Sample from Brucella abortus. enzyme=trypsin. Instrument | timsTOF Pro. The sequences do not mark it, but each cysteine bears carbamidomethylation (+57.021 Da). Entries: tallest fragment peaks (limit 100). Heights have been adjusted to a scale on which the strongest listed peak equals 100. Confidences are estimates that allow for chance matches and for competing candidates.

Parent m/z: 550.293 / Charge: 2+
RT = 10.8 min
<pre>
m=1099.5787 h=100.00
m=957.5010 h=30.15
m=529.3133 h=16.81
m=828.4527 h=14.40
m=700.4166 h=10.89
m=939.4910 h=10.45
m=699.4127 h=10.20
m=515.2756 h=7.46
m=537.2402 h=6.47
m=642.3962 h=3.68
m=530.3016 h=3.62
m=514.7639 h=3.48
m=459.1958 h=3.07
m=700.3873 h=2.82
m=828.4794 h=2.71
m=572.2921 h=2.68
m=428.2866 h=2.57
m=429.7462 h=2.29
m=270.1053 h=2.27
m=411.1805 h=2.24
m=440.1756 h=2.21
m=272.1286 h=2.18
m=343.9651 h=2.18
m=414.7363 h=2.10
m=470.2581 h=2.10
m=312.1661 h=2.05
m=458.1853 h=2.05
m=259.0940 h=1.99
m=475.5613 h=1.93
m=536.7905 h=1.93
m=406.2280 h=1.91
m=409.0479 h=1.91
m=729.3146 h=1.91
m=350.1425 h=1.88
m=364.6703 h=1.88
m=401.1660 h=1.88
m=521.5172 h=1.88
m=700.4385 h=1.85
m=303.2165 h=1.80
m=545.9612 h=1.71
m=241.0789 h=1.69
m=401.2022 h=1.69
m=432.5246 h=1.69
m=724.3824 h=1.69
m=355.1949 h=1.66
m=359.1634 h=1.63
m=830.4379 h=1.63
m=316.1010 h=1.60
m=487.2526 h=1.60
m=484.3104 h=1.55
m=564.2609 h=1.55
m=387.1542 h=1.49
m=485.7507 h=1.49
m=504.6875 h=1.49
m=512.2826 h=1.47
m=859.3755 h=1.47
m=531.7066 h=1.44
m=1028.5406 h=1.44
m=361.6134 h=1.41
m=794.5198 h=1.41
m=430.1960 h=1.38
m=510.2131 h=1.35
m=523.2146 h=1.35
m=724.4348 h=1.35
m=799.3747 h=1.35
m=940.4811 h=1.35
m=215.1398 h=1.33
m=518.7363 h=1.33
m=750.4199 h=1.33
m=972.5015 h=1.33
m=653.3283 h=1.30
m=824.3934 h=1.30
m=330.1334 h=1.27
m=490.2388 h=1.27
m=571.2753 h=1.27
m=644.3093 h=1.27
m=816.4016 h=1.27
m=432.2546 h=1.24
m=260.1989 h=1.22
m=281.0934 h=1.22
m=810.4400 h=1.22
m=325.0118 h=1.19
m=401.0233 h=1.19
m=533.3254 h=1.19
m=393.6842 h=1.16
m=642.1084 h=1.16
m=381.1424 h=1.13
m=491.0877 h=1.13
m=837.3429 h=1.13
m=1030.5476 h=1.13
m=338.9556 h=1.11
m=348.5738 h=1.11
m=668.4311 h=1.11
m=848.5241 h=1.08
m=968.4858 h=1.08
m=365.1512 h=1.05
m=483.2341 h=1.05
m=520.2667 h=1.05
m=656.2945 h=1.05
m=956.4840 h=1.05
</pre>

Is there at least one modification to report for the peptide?
No modifications to list.

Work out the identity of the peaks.
* 303.22 = y2 +KR
* 432.25 = y3 +E
* 529.31 = y4 +P
* 642.40 = y5 +L
* 699.41 = y6 +G
* 828.45 = y7 +E
* 414.74 = y7++
* 957.50 = y8 +E
* 1028.54 = y9 +A
* 514.76 = y9++
* 272.13 = b3 +AAE
* 401.17 = b4 +E
* 458.19 = b5 +G
* 571.28 = b6 +L
* 512.28 = y4-NH3
* 810.44 = y7-H2O
* 939.49 = y8-H2O
* 940.48 = y8-NH3
* 440.18 = b5-H2O
* 430.20 = a5
* 1099.58 = precursor
* 387.15 = int AEEG

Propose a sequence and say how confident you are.
AAEEGLPEKR (confidence 0.99)

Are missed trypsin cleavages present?
Yes; the enzyme missed 1, after K9.

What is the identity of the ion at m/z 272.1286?
Peak m/z 272.1286 -> b3: the first 3 residues (AAE), charge 1+.